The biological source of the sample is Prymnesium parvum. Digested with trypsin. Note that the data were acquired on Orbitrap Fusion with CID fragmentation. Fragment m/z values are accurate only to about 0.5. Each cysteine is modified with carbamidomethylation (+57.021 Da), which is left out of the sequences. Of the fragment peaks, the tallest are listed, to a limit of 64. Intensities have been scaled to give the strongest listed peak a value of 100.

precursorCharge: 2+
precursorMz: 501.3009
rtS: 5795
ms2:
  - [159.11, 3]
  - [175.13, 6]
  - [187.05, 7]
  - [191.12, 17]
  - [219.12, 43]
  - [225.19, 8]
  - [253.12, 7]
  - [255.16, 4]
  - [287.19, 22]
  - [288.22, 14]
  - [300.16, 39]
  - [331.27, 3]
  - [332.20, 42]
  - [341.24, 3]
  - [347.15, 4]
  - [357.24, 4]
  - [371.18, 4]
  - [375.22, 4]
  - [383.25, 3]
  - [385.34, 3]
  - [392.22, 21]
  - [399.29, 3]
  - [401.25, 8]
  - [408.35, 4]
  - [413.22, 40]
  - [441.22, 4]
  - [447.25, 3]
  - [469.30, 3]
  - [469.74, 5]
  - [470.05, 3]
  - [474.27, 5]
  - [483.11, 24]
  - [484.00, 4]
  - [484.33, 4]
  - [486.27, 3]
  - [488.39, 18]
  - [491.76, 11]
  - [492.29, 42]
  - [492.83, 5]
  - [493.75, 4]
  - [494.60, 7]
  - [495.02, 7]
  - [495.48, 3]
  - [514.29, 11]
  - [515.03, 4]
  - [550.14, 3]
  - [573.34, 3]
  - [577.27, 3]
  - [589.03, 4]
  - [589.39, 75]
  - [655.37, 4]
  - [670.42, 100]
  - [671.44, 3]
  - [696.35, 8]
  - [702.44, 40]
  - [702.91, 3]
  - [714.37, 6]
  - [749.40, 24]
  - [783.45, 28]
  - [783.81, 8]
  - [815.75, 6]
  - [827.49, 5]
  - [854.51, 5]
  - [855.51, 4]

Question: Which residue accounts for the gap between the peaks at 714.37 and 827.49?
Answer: Observed difference: 113.12. Matching residue: leucine or isoleucine (L/I). Residue mass: 113.08.

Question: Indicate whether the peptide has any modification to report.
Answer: No.

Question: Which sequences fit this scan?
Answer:
* DALLTSLIR: confident, 99%

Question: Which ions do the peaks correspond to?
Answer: 159.11 = a2 | 175.13 = y1 | 187.05 = b2 | 288.22 = y2 | 300.16 = b3 | 383.25 = y3-H2O | 401.25 = y3 | 413.22 = b4 | 486.27 = a5 | 488.39 = y4 | 492.29 = parent-H2O^2+ | 514.29 = b5 | 573.34 = a6 | 589.39 = y5 | 696.35 = b7-H2O | 702.44 = y6 | 714.37 = b7 | 827.49 = b8

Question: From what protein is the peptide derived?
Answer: Uncharacterized protein (AB1Y20_012589, A0AB34IL46), residues 357 to 365.

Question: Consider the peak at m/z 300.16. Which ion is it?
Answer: m/z 300.16: b3, the first 3 residues (DAL), charge 1+.